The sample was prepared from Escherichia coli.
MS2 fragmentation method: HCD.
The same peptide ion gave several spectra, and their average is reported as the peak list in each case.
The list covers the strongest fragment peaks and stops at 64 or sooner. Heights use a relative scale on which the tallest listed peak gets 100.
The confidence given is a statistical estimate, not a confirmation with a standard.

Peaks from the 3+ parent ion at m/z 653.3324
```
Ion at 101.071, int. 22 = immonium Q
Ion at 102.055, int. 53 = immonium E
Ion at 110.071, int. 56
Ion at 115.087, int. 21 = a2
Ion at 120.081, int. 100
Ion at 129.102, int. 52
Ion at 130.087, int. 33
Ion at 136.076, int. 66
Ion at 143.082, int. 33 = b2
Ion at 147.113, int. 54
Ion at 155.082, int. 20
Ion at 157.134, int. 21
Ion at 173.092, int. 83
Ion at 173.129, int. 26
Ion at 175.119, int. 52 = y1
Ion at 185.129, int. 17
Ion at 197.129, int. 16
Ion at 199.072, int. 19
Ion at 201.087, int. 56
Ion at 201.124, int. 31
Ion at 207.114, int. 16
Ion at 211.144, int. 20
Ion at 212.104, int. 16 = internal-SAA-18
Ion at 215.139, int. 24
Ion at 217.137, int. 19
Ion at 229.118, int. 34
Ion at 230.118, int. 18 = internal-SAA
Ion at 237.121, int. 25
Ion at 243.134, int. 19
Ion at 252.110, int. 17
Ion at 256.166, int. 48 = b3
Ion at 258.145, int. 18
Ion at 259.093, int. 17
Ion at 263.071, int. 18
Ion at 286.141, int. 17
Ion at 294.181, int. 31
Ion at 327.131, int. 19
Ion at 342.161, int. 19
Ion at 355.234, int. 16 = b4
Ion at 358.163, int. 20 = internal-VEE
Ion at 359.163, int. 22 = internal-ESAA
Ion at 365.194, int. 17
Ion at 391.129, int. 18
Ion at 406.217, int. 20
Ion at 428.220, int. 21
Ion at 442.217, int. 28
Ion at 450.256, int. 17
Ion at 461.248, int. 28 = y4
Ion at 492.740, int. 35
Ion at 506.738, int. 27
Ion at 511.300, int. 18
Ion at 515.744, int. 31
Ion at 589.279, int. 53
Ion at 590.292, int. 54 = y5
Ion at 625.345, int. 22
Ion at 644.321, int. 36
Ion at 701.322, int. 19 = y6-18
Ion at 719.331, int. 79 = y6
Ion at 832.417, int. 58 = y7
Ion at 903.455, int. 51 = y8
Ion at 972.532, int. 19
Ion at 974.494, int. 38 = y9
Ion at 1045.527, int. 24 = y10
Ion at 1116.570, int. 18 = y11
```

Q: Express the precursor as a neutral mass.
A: Applying (m/z − 1.00728) × 3 yields 1956.975 Da.

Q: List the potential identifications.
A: AALVEESAAAAAALEEQASR (0.99)

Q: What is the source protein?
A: Methyl-accepting chemotaxis protein I (tsr, P02942), residues 488 to 507.

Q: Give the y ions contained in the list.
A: y1, y4, y5, y6, y7, y8, y9, y10 and y11.

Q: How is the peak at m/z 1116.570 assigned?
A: The annotation at m/z 1116.570 is y11, which stands for the last 11 residues (AAAALEEQASR), charge 1+.